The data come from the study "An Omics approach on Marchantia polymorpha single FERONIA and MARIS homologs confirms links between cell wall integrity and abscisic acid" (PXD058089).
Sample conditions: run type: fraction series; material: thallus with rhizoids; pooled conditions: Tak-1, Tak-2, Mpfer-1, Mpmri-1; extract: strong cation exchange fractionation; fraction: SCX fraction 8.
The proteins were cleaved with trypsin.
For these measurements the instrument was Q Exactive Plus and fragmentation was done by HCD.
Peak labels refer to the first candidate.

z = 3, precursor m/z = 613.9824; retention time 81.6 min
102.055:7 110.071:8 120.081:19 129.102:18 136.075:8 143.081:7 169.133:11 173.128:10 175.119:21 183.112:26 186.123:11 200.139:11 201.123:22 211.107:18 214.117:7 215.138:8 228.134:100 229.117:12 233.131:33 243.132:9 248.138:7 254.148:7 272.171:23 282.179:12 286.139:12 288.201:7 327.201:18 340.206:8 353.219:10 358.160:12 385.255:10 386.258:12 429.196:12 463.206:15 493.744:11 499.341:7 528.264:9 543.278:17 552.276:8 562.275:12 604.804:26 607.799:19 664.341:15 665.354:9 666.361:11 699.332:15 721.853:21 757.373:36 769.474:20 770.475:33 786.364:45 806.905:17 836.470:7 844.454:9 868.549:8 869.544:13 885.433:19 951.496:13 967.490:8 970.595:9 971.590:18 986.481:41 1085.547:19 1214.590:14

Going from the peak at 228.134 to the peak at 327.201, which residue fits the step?
Difference 99.067, in line with valine (V) (residue mass 99.068).

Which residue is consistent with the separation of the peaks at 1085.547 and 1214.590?
The match is glutamate (E): gap 129.043, residue mass 129.043.

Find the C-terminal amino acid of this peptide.
Arginine, symbol R.

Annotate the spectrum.
- 175.119: y1
- 463.206: y3
- 562.275: y4
- 699.332: y5
- 786.364: y6
- 885.433: y7
- 986.481: y8
- 493.744: y8++
- 1085.547: y9
- 543.278: y9++
- 1214.590: y10
- 607.799: y10++
- 664.341: y11++
- 721.853: y12++
- 757.373: y13++
- 806.905: y14++
- 228.134: b2
- 327.201: b3
- 211.107: b2-NH3
- 200.139: a2
- 173.128: internal-VT-CO
- 183.112: internal-VT-H2O
- 186.123: internal-NV-CO
- 201.123: internal-VT
- 214.117: internal-NV
- 215.138: internal-IE-CO
- 229.117: internal-DI
- 243.132: internal-IE
- 286.139: internal-VAD
- 358.160: internal-DIE
- 429.196: internal-ADIE
- 102.055: imm. E
- 110.071: imm. H

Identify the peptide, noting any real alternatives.
LNVADIEVTVSHVC(cam)QR (high)